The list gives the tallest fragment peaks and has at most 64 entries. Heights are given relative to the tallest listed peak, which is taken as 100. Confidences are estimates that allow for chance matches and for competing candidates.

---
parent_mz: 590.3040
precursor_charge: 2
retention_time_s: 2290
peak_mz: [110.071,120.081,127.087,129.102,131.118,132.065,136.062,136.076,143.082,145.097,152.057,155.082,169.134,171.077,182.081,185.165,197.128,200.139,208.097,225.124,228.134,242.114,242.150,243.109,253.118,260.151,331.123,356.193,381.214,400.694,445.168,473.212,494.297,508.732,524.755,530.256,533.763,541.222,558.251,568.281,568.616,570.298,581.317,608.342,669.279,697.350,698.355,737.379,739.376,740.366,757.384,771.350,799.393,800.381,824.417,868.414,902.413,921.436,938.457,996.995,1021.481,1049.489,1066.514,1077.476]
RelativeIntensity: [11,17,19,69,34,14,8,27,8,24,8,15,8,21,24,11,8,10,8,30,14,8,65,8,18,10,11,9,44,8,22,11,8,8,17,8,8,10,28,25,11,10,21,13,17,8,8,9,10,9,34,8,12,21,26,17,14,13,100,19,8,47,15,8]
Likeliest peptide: IQNSENIKAY (confidence 0.99)
Modifications: none
Elemental formula: C51H82N14O18
Theoretical neutral mass: 1178.5932 Da
Error: +0.3 ppm
Protein match: Rho guanine nucleotide exchange factor 12 (ARHGEF12, Q9NZN5)
Residues: 1297-1306
Neutral mass: 1178.593 Da
Order not fixed by the main ion series: none
Peak annotations: [(938.457, "y8"), (242.150, "b2"), (1049.489, "y9-NH3"), (381.214, "y3"), (225.124, "b2-NH3"), (136.076, "imm Y"), (824.417, "y7"), (182.081, "y1"), (445.168, "int. NSEN"), (253.118, "y2"), (524.755, "y9-H2O^2+"), (669.279, "b6-NH3"), (1066.514, "y9"), (228.134, "int. NI"), (921.436, "y8-NH3"), (608.342, "y5"), (799.393, "b7"), (331.123, "int. NSE"), (200.139, "int. KA"), (356.193, "b3"), (737.379, "y6"), (243.109, "int. QN"), (494.297, "y4"), (533.763, "y9^2+")]

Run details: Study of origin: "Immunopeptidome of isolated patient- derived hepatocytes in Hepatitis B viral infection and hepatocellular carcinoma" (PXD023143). Taxon: Homo sapiens. Conditions of this sample: extract: HLA-I bound peptides (immunoprecipitation). Protease: none. Instrument: Orbitrap Fusion Lumos (fragmentation by HCD).